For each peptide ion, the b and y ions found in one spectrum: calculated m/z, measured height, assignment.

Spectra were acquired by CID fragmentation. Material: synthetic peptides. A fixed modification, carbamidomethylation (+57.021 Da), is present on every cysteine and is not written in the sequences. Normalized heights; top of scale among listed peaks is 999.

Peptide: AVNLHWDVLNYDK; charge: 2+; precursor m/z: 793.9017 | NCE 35
262.140 50 y2
285.156 110 b3
398.240 50 b4
425.203 100 y3
535.299 240 b5
539.246 190 y4
595.285 300 y9^2+
652.330 280 y5
663.336 10 b11^2+
708.849 470 y11^2+
721.378 220 b6
751.398 300 y6
758.383 70 y12^2+
836.405 250 b7
866.425 400 y7
935.473 250 b8
1048.557 250 b9
1052.505 999 y8
1162.600 160 b10
1189.564 679 y9
1302.648 80 y10
1325.664 130 b11
1416.691 50 y11
1440.691 170 b12

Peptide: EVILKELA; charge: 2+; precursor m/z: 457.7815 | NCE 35
203.139 30 y2
229.118 50 b2
332.182 40 y3
342.202 30 b3
343.726 999 y6^2+
356.716 20 b6^2+
393.260 20 y7^2+
413.258 160 b7^2+
573.361 210 y5
686.445 160 y6
712.424 10 b6
825.508 30 b7

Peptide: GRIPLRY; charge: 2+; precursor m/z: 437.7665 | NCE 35
182.081 400 y1
214.130 320 b2
269.179 20 b5^2+
274.663 80 y4^2+
327.214 220 b3
331.205 70 y5^2+
338.182 140 y2
347.230 999 b6^2+
409.256 919 y6^2+
424.267 200 b4
451.266 140 y3
537.351 440 b5
548.319 929 y4
661.403 539 y5
693.452 310 b6
817.504 20 y6

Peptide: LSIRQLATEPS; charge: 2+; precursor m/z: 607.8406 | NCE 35
203.103 330 y2
314.207 30 b3
332.145 50 y3
433.193 50 y4
442.272 20 b8^2+
470.309 20 b4
504.230 80 y5
506.793 120 b9^2+
507.783 20 y9^2+
551.299 30 y10^2+
555.319 100 b10^2+
598.367 230 b5
711.451 140 b6
745.373 10 y7
782.488 180 b7
883.536 230 b8
1012.579 999 b9
1014.558 30 y9

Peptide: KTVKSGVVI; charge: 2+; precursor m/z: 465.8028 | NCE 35
229.160 30 b4^2+
230.150 30 b2
231.170 140 y2
330.239 30 y3
350.721 90 b7^2+
400.255 40 b8^2+
457.313 999 b4
601.367 130 b6
602.387 50 y6
700.435 310 b7
701.456 130 y7
799.504 10 b8
802.503 140 y8

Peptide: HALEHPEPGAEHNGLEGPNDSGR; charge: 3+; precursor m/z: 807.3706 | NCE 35
319.172 190 y3
322.187 40 b3
407.696 20 b7^2+
434.199 30 y4
451.230 150 b4
484.733 20 b9^2+
520.251 10 b10^2+
548.242 20 y5
584.773 50 b11^2+
588.289 390 b5
626.787 210 y12^2+
645.295 130 y6
653.302 210 b12^2+
685.342 50 b6
691.308 30 y13^2+
702.317 639 y7
710.324 310 b13^2+
726.827 40 y14^2+
738.834 170 b14^2+
795.376 380 b15^2+
814.384 250 b7
831.359 290 y8
859.898 579 b16^2+
868.385 30 y17^2+
888.408 130 b17^2+
916.912 999 y18^2+
944.443 80 y9
968.458 40 b9
985.441 370 y19^2+
993.956 20 b19^2+
1001.465 320 y10
1039.496 50 b10
1049.962 190 y20^2+
1051.470 450 b20^2+
1094.986 20 b21^2+
1106.504 609 y21^2+
1115.508 290 y11
1123.496 20 b22^2+
1142.023 110 y22^2+
1168.538 170 b11
1252.567 80 y12
1305.597 20 b12
1381.609 20 y13
1589.745 10 b15
1606.720 50 y16
1832.816 10 y18

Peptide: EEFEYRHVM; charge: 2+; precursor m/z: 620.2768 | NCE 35
249.127 80 y2
259.092 50 b2
353.179 30 y5^2+
386.186 40 y3
406.161 70 b3
427.688 50 b6^2+
491.234 310 y7^2+
496.217 370 b7^2+
535.203 50 b4
542.287 140 y4
545.751 999 b8^2+
555.755 120 y8^2+
698.267 20 b5
705.350 210 y5
834.393 150 y6
854.368 60 b6
981.461 120 y7
991.427 210 b7
1090.495 40 b8

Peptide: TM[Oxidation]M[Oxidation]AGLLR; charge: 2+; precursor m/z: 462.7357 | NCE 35
175.119 160 y1
249.090 310 b2
288.203 160 y2
338.694 60 y6^2+
396.126 120 b3
401.287 70 y3
412.212 290 y7^2+
458.309 170 y4
524.184 20 b5
529.346 370 y5
637.268 40 b6
676.381 999 y6
750.352 80 b7
823.416 20 y7

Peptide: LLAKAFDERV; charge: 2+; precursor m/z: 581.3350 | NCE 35
227.175 70 b2
274.187 70 y2
298.213 30 b3
403.230 999 y3
426.307 50 b4
432.732 140 y7^2+
468.251 340 y8^2+
497.345 100 b5
518.257 70 y4
522.795 130 b9^2+
524.793 120 y9^2+
644.413 40 b6
665.325 250 y5
736.362 599 y6
759.440 799 b7
864.457 110 y7
888.483 20 b8
935.495 180 y8

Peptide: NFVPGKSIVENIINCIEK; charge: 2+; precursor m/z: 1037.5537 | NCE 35
361.187 60 b3
549.270 40 y4
663.313 60 y5
730.388 10 b7
776.397 60 y6
780.427 30 y13^2+
808.937 20 y14^2+
843.472 30 b8
857.464 999 y15^2+
889.481 30 y7
899.980 10 b16^2+
906.998 80 y16^2+
942.541 20 b9
964.501 10 b17^2+
980.532 40 y17^2+
1003.524 90 y8
1071.583 10 b10
1132.567 90 y9
1185.626 10 b11
1231.635 110 y10
1298.710 20 b12
1344.719 50 y11
1411.794 20 b13
1431.751 180 y12
1525.837 20 b14
1559.846 10 y13
1616.868 20 y14
1713.920 290 y15

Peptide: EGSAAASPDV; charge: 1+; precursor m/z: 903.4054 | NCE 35
274.103 30 b3
330.166 70 y3
416.178 140 b5
417.198 90 y4
487.215 40 b6
488.235 40 y5
559.272 70 y6
574.247 260 b7
630.309 30 y7
671.299 360 b8
717.341 20 y8
786.326 999 b9

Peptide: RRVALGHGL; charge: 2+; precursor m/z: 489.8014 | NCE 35
189.123 30 y2
242.161 20 b4^2+
248.648 20 y5^2+
313.210 80 b2
326.182 190 y3
327.214 110 b6^2+
383.204 80 y4
395.743 659 b7^2+
412.278 190 b3
424.254 999 b8^2+
483.315 170 b4
496.288 30 y5
567.325 100 y6
596.399 150 b5
653.421 160 b6
666.393 100 y7
822.494 50 y8
847.501 30 b8

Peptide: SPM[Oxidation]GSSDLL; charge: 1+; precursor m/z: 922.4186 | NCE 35
389.149 40 b4
476.181 50 b5
563.213 70 b6
591.298 190 y6
678.240 420 b7
738.334 270 y7
791.324 999 b8
835.387 110 y8

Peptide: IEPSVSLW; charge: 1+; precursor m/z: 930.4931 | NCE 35
340.187 20 b3
504.282 20 y4
526.287 60 b5
591.314 40 y5
613.319 100 b6
688.366 999 y6
726.403 559 b7